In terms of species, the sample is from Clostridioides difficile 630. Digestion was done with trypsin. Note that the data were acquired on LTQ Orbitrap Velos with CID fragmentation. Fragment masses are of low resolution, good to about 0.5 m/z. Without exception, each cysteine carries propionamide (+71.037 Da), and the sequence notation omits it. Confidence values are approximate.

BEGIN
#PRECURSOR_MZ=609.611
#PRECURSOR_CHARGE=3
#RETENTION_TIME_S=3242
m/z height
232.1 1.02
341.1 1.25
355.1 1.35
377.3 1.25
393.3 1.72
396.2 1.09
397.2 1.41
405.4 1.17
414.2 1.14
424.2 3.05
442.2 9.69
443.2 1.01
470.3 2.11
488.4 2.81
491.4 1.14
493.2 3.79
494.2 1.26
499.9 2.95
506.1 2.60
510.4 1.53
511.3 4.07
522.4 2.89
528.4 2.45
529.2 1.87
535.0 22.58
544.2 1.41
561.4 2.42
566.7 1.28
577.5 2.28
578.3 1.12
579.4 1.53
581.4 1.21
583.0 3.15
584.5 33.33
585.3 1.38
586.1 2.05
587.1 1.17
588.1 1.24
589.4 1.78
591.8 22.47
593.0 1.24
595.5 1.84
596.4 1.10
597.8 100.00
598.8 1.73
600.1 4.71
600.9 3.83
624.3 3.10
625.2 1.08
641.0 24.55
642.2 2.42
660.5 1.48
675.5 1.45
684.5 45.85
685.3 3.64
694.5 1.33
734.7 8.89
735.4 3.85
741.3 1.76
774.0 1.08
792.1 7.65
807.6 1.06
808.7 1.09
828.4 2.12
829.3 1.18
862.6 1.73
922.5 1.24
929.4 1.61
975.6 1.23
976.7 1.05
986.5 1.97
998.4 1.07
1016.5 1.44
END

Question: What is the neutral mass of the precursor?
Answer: Taking the proton mass 1.00728 off the m/z and then multiplying by 3 gives 1825.811 Da.

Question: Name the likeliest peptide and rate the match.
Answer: {"EDNTSIVENMDEFRK": "99%"}

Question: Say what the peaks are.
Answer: y7++ 470.3, y8++ 535.0, y9++ 584.5, y10++ 641.0, y11++ 684.5, y12++ 734.7, y13++ 792.1, y13+++ 528.4, y4-H2O 561.4, b4-H2O 442.2, b4-H2O M+1 443.2

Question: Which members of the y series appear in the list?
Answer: y7, y8, y9, y10, y11, y12 and y13.

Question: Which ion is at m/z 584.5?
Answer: m/z 584.5 is due to y9++, that is, the last 9 residues (VENMDEFRK), charge 2+.

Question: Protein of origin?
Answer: Proline--tRNA ligase 2 (proS2, Q18CD7), residues 405 to 419.